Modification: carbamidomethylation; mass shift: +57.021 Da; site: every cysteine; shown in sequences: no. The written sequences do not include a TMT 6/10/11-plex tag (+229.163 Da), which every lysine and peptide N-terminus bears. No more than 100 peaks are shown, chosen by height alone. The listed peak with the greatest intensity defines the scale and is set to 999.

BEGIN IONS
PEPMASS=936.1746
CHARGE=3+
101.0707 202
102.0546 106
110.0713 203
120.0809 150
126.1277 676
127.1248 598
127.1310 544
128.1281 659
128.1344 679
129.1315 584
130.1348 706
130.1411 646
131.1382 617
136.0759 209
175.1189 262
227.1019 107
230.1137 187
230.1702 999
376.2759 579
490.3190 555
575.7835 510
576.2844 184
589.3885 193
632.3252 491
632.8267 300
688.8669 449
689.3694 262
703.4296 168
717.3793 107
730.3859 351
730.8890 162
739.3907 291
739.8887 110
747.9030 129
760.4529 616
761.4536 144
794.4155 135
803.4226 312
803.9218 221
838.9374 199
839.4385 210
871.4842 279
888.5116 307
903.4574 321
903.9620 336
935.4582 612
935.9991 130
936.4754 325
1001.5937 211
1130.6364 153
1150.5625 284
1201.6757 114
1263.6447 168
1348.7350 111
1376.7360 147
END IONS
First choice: ERDVYEELLTQAEIQGNVNK, 0.99
Mods: only the fixed ones
Chemical formula: C116[13C]8H202N30[15N]2O41
Matched intensity: 89%
Bonds covered: 13 of 19
From protein: IQ motif containing GTPase activating protein 1 (Iqgap1, A0A8I6AJK7)
Position in protein: 402-421
Measured neutral mass: 2805.502 Da
Residues the ladder does not order: E1-E7
Annotation:
| m/z | ion |
|---|---|
| 101.0707 | imm Q |
| 102.0546 | imm E |
| 126.1277 | tag reporter |
| 127.1248 | tag reporter |
| 127.1310 | tag reporter |
| 128.1281 | tag reporter |
| 128.1344 | tag reporter |
| 129.1315 | tag reporter |
| 130.1348 | tag reporter |
| 130.1411 | tag reporter |
| 131.1382 | tag reporter |
| 136.0759 | imm Y |
| 230.1137 | int TQ |
| 230.1702 | tag ion |
| 376.2759 | y1 |
| 490.3190 | y2 |
| 575.7835 | b7 2+ |
| 576.2844 | b7 2+ iso1 |
| 589.3885 | y3 |
| 632.3252 | b8 2+ |
| 632.8267 | b8 2+ iso1 |
| 688.8669 | b9 2+ |
| 689.3694 | b9 2+ iso1 |
| 703.4296 | y4 |
| 730.3859 | b10-H2O 2+ |
| 730.8890 | b10-H2O 2+ iso1 |
| 739.3907 | b10 2+ |
| 739.8887 | b10 2+ iso1 |
| 760.4529 | y5 |
| 761.4536 | y5 iso1 |
| 794.4155 | b11-H2O 2+ |
| 803.4226 | b11 2+ |
| 803.9218 | b11 2+ iso1 |
| 838.9374 | b12 2+ |
| 839.4385 | b12 2+ iso1 |
| 871.4842 | y6-NH3 |
| 888.5116 | y6 |
| 903.4574 | b13 2+ |
| 903.9620 | b13 2+ iso1 |
| 1001.5937 | y7 |
| 1130.6364 | y8 |
| 1150.5625 | b7 |
| 1201.6757 | y9 |
| 1263.6447 | b8 |
| 1348.7350 | a9 |
| 1376.7360 | b9 |

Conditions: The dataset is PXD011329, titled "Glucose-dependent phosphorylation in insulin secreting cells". Source organism: Rattus norvegicus. Sample details: strain: INS-1E; material: cell lysate; medium: Krebs-Ringer bicarbonate HEPES buffer; extract: TiO2 phosphopeptide-enriched; multiplexed conditions: high glucose 16.7 mM and low glucose 2.5 mM at 5, 30 and 60 min. The protein sample was treated with trypsin for digestion. Note that the instrument was LTQ Orbitrap Elite.